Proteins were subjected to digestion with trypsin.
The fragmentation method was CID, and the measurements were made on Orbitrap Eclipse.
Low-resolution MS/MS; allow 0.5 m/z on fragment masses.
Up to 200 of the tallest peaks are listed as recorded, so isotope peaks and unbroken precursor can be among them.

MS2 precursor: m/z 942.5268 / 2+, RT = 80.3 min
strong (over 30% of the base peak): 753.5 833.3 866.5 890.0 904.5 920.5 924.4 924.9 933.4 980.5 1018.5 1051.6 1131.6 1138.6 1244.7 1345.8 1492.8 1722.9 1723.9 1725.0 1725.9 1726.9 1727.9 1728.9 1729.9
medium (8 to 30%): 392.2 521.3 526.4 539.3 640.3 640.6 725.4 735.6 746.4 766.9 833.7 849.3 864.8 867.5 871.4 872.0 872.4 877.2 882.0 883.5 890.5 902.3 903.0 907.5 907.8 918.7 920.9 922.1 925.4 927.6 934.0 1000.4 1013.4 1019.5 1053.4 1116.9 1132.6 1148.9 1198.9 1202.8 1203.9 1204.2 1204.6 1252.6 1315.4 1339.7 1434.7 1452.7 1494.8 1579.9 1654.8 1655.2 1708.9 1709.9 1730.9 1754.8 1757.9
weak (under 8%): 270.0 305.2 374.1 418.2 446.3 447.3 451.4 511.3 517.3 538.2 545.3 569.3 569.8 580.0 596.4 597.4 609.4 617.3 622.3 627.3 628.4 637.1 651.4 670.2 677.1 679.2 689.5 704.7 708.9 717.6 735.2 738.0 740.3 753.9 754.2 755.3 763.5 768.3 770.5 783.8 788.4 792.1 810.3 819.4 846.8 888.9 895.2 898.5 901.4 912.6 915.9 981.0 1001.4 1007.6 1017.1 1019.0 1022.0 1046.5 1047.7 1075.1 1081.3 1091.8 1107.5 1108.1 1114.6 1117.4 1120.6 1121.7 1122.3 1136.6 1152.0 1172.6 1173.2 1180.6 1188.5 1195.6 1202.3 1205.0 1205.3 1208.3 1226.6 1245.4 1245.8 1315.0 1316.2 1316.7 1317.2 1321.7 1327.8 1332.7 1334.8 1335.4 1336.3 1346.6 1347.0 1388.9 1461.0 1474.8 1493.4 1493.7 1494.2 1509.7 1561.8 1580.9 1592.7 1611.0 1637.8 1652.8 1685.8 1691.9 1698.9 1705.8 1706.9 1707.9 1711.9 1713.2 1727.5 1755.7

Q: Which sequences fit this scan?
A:
1. (tmtpro)-SFTLLNASGGSLGTVR: 0.99

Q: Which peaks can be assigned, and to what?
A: 392.2 b1, 511.3 a2, 521.3 b2-H2O, 539.3 b2, 545.3 y5, 622.3 b3-H2O, 640.3 b3, 689.5 y7, 725.4 a4, 746.4 y8, 753.5 b4, 833.3 y9, 866.5 b5, 867.5 b5 isotope, 904.5 y10, 933.4 parent-H2O++, 980.5 b6, 1018.5 y11, 1051.6 b7, 1114.6 y12-NH3, 1120.6 b8-H2O, 1121.7 b8-NH3, 1131.6 y12, 1132.6 y12 isotope, 1138.6 b8, 1195.6 b9, 1244.7 y13, 1252.6 b10, 1321.7 b11-H2O, 1327.8 y14-H2O, 1339.7 b11, 1345.8 y14, 1346.6 y14 isotope, 1434.7 b12-H2O, 1452.7 b12, 1474.8 y15-H2O, 1492.8 y15, 1509.7 b13, 1611.0 b14, 1691.9 b15-H2O, 1709.9 b15

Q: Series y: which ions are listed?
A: y5, y7, y8, y9, y10, y11, y12, y13, y14 and y15.

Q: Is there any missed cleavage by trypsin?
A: It has none.